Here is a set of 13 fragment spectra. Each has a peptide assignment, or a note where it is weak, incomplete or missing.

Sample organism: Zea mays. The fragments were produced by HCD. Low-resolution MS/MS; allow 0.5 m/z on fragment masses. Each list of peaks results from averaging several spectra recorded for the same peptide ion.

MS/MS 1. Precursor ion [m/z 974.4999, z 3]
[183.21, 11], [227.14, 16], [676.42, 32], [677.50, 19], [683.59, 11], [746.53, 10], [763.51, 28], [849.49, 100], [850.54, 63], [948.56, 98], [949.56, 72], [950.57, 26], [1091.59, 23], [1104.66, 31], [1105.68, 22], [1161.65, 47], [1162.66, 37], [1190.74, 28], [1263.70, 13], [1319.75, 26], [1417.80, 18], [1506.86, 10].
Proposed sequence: VEGEQGAAIHVVLLDAGTGGVVSSGPESSAK [60%]
Interpreted peaks:
849.49 y9
850.54 y9 iso1
948.56 y10
949.56 y10 iso1
1091.59 b11
1104.66 y12
1105.68 y12 iso1
1161.65 y13
1162.66 y13 iso1
1190.74 b12
1319.75 y15

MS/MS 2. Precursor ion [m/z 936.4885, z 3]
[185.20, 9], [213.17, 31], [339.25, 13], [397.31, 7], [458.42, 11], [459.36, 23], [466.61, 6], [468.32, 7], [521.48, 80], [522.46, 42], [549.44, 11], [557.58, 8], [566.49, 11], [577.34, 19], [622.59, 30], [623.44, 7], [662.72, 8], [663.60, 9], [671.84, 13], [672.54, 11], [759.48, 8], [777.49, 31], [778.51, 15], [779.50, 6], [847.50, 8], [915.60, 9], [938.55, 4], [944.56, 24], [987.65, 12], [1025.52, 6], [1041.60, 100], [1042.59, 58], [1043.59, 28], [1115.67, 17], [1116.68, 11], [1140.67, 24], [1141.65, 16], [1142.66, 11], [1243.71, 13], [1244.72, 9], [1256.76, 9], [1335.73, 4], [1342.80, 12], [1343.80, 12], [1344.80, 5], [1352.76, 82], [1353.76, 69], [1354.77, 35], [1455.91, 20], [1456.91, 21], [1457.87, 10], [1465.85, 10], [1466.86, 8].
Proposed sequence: SLPGDHGLPLQQVLPDVPPAMADAVNR [90%]
Formula: C123H199N35O38S
Calculated monoisotopic mass: 2806.4436 Da
Share of listed intensity explained: 68%
Cleavages seen: 11 of 26
Stretches of unproven order: S1-L8, P9-L10, P15-D16, A20-D23, A24-R27
Interpreted peaks:
459.36 y4
521.48 y10++
622.59 b12++
671.84 b13++
777.49 b8
778.51 b8 iso1
847.50 y8
944.56 y9
987.65 b10
1041.60 y10
1042.59 y10 iso1
1115.67 b11
1116.68 b11 iso1
1140.67 y11
1141.65 y11 iso1
1243.71 b12
1244.72 b12 iso1
1335.73 y13-NH3
1342.80 b13
1343.80 b13 iso1
1352.76 y13
1353.76 y13 iso1
1455.91 b14
1456.91 b14 iso1
1465.85 y14
1466.86 y14 iso1

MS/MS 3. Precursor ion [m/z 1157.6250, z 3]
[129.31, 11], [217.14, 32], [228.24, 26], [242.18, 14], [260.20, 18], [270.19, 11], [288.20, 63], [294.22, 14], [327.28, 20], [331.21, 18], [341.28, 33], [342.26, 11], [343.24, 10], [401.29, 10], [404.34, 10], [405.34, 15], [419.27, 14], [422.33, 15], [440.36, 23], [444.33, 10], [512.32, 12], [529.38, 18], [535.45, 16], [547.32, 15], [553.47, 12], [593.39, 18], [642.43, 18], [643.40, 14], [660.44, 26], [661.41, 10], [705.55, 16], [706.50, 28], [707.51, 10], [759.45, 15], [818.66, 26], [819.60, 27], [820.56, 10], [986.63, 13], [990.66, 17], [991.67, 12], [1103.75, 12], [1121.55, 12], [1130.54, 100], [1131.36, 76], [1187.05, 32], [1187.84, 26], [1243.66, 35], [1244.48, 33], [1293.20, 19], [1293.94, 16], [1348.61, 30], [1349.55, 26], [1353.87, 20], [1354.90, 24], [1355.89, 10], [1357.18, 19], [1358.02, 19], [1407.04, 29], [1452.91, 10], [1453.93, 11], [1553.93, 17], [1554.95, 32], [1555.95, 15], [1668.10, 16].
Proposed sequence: SEAMQLVQVIIPAESAHLTVSYLGDLGLLQFK [99%]
Formula: C158H256N38O47S
Calculated monoisotopic mass: 3469.8531 Da
Share of listed intensity explained: 52%
Cleavages seen: 21 of 31
Stretches of unproven order: S1-E2, P12-A16, H17-L18, S21-Y22, G24-D25, G27-L28, F31-K32
Interpreted peaks:
217.14 b2
260.20 a3
270.19 b3-H2O
288.20 b3
294.22 y2
401.29 b4-H2O
404.34 y3-H2O
405.34 y3-NH3
419.27 b4
422.33 y3
444.33 b8++
529.38 b5-H2O
535.45 y4
547.32 b5
642.43 b6-H2O
660.44 b6
661.41 b6 iso1
705.55 y6
759.45 b7
818.66 y7
986.63 b9
990.66 y9
991.67 y9 iso1
1103.75 y10
1130.54 y21++
1187.05 y22++
1243.66 y23++
1293.20 y24++
1353.87 y12
1357.18 y25++
1452.91 y13
1453.93 y27-H2O++
1553.93 y14
1668.10 b16

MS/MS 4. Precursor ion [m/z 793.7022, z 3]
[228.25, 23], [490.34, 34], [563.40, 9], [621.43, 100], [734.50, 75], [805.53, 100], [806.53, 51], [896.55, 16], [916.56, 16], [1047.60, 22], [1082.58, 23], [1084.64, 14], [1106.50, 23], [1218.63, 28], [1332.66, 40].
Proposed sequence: SYWEEHSGELNLEAIMLDSR [90%]
Formula: C103H155N27O36S
Calculated monoisotopic mass: 2378.0849 Da
Share of listed intensity explained: 81%
Cleavages seen: 6 of 19
Stretches of unproven order: S1-L10, L12-E13, L17-R20
Interpreted peaks:
490.34 y4
621.43 y5
734.50 y6
805.53 y7
806.53 y7 iso1
916.56 y8-H2O
1047.60 y9
1218.63 b10
1332.66 b11

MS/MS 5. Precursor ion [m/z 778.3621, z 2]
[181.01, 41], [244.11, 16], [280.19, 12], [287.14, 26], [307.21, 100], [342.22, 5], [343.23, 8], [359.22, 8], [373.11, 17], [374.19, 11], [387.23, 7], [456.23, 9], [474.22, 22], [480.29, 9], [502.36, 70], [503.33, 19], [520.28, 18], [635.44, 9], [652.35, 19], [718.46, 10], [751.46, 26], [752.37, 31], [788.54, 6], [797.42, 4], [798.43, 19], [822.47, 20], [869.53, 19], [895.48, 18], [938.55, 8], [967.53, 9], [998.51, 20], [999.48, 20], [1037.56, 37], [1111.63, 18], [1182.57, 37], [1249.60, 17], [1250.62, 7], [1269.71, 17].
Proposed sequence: SQASALEAHAAPN[+0.9840]C[+57.0215]K [99%]
Formula: C63H102N20O24S
Calculated monoisotopic mass: 1554.7097 Da
Share of listed intensity explained: 47%
Cleavages seen: 9 of 14
Stretches of unproven order: S1-A3, P12-N13, C14-K15
Interpreted peaks:
287.14 b3
307.21 y2
374.19 b4
635.44 y12++
798.43 y7
869.53 y8
895.48 b9
938.55 a10
998.51 y9
1037.56 b11
1111.63 y10
1182.57 y11
1249.60 b13
1250.62 b13 iso1
1269.71 y12

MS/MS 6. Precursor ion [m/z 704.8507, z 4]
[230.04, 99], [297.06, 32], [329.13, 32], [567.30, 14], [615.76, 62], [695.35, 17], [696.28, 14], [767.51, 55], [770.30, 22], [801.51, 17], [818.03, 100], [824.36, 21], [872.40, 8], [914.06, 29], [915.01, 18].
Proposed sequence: SAAVQGQTQTPLTGSQQAYEHSSSKPK [90%]
Formula: C118H190N36O44
Calculated monoisotopic mass: 2815.3737 Da
Share of listed intensity explained: 83%
Cleavages seen: 8 of 26
Stretches of unproven order: S1-A3, Q5-T10, P11-L12, G14-S15, A18-E20, H21-K27
Interpreted peaks:
230.04 b3
329.13 b4
567.30 y10++
615.76 y17+++
695.35 y12++
767.51 y14++
770.30 y7
818.03 y15++
824.36 y23-H2O+++ or y23-NH3+++
914.06 y17-H2O++

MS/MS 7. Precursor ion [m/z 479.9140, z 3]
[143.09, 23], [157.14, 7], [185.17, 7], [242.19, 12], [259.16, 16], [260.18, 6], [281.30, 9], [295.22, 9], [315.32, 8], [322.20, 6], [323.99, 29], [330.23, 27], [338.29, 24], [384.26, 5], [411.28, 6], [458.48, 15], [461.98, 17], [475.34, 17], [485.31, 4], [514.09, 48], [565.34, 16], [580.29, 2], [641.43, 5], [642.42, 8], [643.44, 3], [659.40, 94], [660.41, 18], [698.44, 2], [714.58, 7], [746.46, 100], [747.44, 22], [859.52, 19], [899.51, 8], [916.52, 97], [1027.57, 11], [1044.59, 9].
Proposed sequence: VFFQGISPSHYR [99%]
Formula: C68H96N18O17
Calculated monoisotopic mass: 1436.7201 Da
Share of listed intensity explained: 72%
Cleavages seen: 7 of 11
Stretches of unproven order: V1-F3, P8-S9, Y11-R12
Interpreted peaks:
157.14 y1-H2O
330.23 y5++
338.29 y2
475.34 y3
514.09 y9-H2O++
641.43 y5-H2O
642.42 y5-NH3
643.44 y5-NH3 iso1
659.40 y5
660.41 y5 iso1
746.46 y6
747.44 y6 iso1
859.52 y7
899.51 y8-NH3
916.52 y8
1027.57 y9-NH3
1044.59 y9

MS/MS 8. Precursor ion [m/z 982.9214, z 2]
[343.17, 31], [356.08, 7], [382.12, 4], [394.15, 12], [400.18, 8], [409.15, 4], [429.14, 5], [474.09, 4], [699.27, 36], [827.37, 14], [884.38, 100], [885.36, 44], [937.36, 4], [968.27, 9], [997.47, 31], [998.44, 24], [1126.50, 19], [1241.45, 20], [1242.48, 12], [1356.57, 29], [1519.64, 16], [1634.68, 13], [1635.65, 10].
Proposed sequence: SSGVDYDDEIGEPEEAPR [99%]
Formula: C81H121N21O36
Calculated monoisotopic mass: 1963.8283 Da
Share of listed intensity explained: 83%
Cleavages seen: 9 of 17
Stretches of unproven order: S1-V4, E12-E15, A16-R18
Interpreted peaks:
343.17 y3
429.14 b5-NH3
827.37 y7
884.38 y8
885.36 y8 iso1
968.27 b9
997.47 y9
998.44 y9 iso1
1126.50 y10
1241.45 y11
1242.48 y11 iso1
1356.57 y12
1519.64 y13
1634.68 y14
1635.65 y14 iso1

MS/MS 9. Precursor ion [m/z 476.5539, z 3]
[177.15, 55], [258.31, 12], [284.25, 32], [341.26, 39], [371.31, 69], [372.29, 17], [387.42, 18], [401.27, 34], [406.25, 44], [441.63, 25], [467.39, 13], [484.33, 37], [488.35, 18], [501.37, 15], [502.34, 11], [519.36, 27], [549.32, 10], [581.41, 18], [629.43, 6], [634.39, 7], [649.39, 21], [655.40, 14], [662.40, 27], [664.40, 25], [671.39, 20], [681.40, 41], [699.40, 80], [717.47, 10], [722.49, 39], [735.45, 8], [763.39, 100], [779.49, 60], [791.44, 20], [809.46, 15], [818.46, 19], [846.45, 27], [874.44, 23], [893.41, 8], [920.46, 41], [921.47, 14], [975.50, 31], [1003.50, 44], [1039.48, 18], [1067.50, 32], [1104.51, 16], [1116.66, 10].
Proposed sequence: TM[+15.9949]REDGGFEEIK [90%]
Formula: C59H94N16O23S
Calculated monoisotopic mass: 1426.6398 Da
Share of listed intensity explained: 22%
Cleavages seen: 4 of 11
Stretches of unproven order: T1-D5, F8-E9, E10-K12
Interpreted peaks:
501.37 y4-NH3
581.41 y10-H2O++
649.39 b5
722.49 y6
735.45 a7
763.39 b7
779.49 y7
1039.48 b9

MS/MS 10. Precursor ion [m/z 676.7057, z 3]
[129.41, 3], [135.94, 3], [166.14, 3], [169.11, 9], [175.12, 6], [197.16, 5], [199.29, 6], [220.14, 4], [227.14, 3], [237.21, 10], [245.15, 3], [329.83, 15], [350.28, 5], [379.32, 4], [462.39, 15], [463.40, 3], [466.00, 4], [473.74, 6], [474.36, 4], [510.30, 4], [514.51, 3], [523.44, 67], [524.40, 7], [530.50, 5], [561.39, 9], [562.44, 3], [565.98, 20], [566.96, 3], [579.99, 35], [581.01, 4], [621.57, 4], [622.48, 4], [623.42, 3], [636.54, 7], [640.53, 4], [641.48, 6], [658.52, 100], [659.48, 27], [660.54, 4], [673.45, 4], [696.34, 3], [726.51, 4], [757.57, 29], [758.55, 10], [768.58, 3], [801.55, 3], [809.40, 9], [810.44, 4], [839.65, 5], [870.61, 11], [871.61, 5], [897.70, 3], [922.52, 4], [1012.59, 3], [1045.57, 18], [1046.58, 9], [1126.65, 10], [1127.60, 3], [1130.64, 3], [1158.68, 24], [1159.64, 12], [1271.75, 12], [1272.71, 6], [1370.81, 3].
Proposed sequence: VHLWHGAEDLIVPVSLSR [99%]
Formula: C93H146N26O25
Calculated monoisotopic mass: 2027.0952 Da
Share of listed intensity explained: 73%
Cleavages seen: 12 of 17
Stretches of unproven order: V1-H2, W4-H5, G6-A7, S15-S17
Interpreted peaks:
175.12 y1
237.21 b2
329.83 y6++
350.28 b3
379.32 y7++
462.39 y4
463.40 y4 iso1
466.00 b8++
523.44 b9++
561.39 y5
562.44 y5 iso1
579.99 b10++
636.54 b11++
640.53 y6-H2O
658.52 y6
659.48 y6 iso1
673.45 b5
757.57 y7
758.55 y7 iso1
801.55 b7
870.61 y8
871.61 y8 iso1
1045.57 b9
1046.58 b9 iso1
1158.68 b10
1159.64 b10 iso1
1271.75 b11
1272.71 b11 iso1
1370.81 b12

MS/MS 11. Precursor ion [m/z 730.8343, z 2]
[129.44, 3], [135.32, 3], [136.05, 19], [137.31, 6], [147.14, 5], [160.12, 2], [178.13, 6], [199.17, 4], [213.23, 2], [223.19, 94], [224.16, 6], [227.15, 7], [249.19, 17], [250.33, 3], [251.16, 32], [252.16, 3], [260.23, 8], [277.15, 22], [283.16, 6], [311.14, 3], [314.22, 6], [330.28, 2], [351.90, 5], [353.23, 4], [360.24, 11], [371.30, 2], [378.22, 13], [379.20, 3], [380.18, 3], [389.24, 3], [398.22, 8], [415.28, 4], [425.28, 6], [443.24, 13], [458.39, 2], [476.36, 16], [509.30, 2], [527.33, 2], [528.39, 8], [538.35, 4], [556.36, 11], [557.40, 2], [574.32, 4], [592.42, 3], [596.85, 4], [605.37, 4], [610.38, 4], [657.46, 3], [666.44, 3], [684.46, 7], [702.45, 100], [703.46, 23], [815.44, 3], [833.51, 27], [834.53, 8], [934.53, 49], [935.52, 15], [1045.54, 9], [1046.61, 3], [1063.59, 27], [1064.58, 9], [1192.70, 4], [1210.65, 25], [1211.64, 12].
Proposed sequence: SYFETMPESELK [99%]
Formula: C65H97N13O23S
Calculated monoisotopic mass: 1459.6541 Da
Share of listed intensity explained: 72%
Cleavages seen: 10 of 11
Stretches of unproven order: S1-Y2
Interpreted peaks:
136.05 Y immonium
147.14 y1
223.19 a2
251.16 b2
260.23 y2
351.90 y6++
371.30 y3-H2O
380.18 b3-H2O
389.24 y3
398.22 b3
458.39 y4-H2O
476.36 y4
509.30 b4-H2O
527.33 b4
605.37 y5
610.38 b5-H2O
684.46 y6-H2O
702.45 y6
703.46 y6 iso1
815.44 y7-H2O
833.51 y7
834.53 y7 iso1
934.53 y8
935.52 y8 iso1
1045.54 y9-H2O
1063.59 y9
1064.58 y9 iso1
1192.70 y10-H2O
1210.65 y10
1211.64 y10 iso1

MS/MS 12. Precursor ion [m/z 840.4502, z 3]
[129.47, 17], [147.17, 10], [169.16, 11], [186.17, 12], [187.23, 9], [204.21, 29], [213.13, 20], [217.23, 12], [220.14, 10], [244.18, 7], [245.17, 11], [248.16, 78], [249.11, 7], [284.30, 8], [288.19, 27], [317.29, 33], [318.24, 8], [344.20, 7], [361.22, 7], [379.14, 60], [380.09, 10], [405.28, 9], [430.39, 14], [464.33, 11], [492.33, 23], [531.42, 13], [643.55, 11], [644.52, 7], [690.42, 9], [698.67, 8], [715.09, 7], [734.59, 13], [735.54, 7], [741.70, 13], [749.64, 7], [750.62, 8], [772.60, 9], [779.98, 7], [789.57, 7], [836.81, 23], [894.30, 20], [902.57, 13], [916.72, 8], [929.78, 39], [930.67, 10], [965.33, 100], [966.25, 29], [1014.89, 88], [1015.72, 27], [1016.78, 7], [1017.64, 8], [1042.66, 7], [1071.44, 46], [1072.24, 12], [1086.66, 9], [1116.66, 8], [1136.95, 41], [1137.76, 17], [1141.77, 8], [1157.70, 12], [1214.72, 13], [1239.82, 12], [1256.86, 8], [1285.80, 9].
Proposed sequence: SC[+57.0215]MLVAADIYRPAAIDQLTILGK [99%]
Formula: C111H187N29O33S2
Calculated monoisotopic mass: 2518.3288 Da
Share of listed intensity explained: 60%
Cleavages seen: 16 of 22
Stretches of unproven order: S1-C2, P12-D16, Q17-L18
Interpreted peaks:
147.17 y1
186.17 y2-H2O
204.21 y2
220.14 a2
248.16 b2
317.29 y3
361.22 b3-H2O
379.14 b3
380.09 b3 iso1
430.39 y4
492.33 b4
531.42 y5
698.67 y13++
772.60 y7
779.98 y14++
836.81 y15++
894.30 y16++
929.78 y17++
965.33 y18++
1014.89 y19++
1071.44 y20++
1136.95 y21++
1239.82 y12

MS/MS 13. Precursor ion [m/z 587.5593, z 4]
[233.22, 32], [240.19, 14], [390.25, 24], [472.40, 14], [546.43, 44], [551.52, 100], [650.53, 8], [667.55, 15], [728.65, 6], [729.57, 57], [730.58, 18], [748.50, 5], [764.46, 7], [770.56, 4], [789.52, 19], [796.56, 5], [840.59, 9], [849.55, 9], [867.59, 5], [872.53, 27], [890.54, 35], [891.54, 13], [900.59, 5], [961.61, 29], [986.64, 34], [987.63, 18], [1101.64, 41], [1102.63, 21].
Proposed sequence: SLHHISNTPNPYEQAISIIGR [90%]
Formula: C103H163N31O32
Calculated monoisotopic mass: 2346.2080 Da
Share of listed intensity explained: 60%
Cleavages seen: 5 of 20
Stretches of unproven order: S1-N7, P9-N10, P11-Y12, E13-Q14, A15-R21
Interpreted peaks:
551.52 b10++
729.57 y7
730.58 y7 iso1
789.52 b7
840.59 y8-NH3
872.53 b8-H2O
890.54 b8
891.54 b8 iso1
986.64 y9
1101.64 b10
1102.63 b10 iso1